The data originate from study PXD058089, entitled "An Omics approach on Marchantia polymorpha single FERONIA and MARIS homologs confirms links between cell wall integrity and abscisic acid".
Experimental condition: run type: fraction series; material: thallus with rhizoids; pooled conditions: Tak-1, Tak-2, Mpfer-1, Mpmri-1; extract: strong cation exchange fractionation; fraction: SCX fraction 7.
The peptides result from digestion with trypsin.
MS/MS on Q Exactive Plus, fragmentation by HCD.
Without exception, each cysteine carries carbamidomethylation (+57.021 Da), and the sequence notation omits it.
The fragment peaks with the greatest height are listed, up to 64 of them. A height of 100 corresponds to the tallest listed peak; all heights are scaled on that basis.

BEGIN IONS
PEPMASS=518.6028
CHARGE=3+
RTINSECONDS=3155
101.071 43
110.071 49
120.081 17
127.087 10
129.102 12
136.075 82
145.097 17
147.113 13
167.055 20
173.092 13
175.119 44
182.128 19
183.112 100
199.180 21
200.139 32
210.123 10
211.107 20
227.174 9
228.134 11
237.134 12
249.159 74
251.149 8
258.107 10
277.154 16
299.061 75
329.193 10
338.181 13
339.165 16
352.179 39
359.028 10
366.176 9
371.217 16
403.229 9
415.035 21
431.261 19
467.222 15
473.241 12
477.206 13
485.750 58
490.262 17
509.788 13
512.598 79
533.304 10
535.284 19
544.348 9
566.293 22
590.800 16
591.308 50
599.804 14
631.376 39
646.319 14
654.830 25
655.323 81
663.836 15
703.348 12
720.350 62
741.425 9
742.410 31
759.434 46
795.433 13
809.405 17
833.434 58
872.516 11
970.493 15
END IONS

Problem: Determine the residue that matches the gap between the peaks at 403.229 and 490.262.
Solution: The gap comes to 87.033. The residue that fits is serine (S), residue mass 87.032.

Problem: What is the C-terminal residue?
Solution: R = arginine.

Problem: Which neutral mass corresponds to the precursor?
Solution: Neutral mass = 3 × (m/z − 1.00728) = 1552.787 Da.

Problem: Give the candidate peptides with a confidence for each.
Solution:
1. QVQEVHLETSLDR (99%)

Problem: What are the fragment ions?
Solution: 175.119 = y1, 403.229 = y3, 490.262 = y4, 591.308 = y5, 720.350 = y6, 833.434 = y7, 970.493 = y8, 485.750 = y8²⁺, 535.284 = y9²⁺, 599.804 = y10²⁺, 663.836 = y11²⁺, 228.134 = b2, 590.800 = y10-H2O²⁺, 654.830 = y11-H2O²⁺, 655.323 = y11-NH3²⁺, 210.123 = b2-H2O, 211.107 = b2-NH3, 338.181 = b3-H2O, 339.165 = b3-NH3, 467.222 = b4-H2O, 566.293 = b5-H2O, 703.348 = b6-H2O, 352.179 = b6-H2O²⁺, 101.071 = a1, 200.139 = a2, 512.598 = precursor-H2O³⁺, 237.134 = internal-VH, 251.149 = internal-HL, 258.107 = internal-QE, 366.176 = internal-EVH, 110.071 = immonium H

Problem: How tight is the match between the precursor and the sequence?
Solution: The mass error is +1.3 ppm, as the calculated m/z is 518.6021.

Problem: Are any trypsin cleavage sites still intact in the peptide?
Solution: No missed sites.

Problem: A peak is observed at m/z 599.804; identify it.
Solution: Assignment for m/z 599.804: y10²⁺, i.e. the last 10 residues (EVHLETSLDR), charge 2+.

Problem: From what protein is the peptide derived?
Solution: S1 motif domain-containing protein (Mp_6g19820, A0AAF6BTY2), residues 403 to 415.